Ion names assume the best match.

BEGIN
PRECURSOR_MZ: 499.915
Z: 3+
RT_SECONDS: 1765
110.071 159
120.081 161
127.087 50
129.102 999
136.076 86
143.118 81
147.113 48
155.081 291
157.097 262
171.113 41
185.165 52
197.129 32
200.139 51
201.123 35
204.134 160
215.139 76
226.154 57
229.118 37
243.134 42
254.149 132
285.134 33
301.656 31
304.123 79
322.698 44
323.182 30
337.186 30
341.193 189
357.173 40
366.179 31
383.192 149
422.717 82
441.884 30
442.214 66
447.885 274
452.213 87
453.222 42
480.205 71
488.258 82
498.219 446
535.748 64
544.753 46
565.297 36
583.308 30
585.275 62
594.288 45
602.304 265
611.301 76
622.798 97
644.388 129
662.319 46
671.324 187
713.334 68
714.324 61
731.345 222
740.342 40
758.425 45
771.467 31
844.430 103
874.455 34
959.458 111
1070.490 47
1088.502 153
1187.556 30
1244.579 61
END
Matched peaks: 147.113 = y1, 204.134 = y2, 341.193 = y3, 488.258 = y4, 602.304 = y5, 301.656 = y5(2+), 731.345 = y6, 366.179 = y6(2+), 844.430 = y7, 422.717 = y7(2+), 959.458 = y8, 1088.502 = y9, 544.753 = y9(2+), 594.288 = y10(2+), 1244.579 = y11, 622.798 = y11(2+), 671.324 = y12(2+), 447.885 = y12(3+), 157.097 = b2, 254.149 = b3, 323.182 = y3-H2O, 585.275 = y5-NH3, 713.334 = y6-H2O, 714.324 = y6-NH3, 357.173 = y6-H2O(2+), 1070.490 = y9-H2O, 535.748 = y9-H2O(2+), 662.319 = y12-H2O(2+), 129.102 = a2, 226.154 = a3, 127.087 = int PG-CO, 155.081 = int PG, 197.129 = int VP, 201.123 = int VE-CO, 215.139 = int LE-CO, 229.118 = int VE, 243.134 = int LE, 285.134 = int FH, 383.192 = int PGVE, 498.219 = int PGVED, 611.301 = int PGVEDL, 110.071 = Imm-H, 120.081 = Imm-F
Best match: GVPGVEDLENFHGK, 99%
Modified residues: none; Theoretical neutral mass: 1496.7260 Da; Bonds covered: 12 of 13

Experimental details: Origin (species): Pocillopora acuta. Recorded for this sample: material: whole larvae (pool of 10); time: stage 4 settler. Protease used: trypsin. Acquisition details: instrument Q Exactive HF, fragmentation HCD.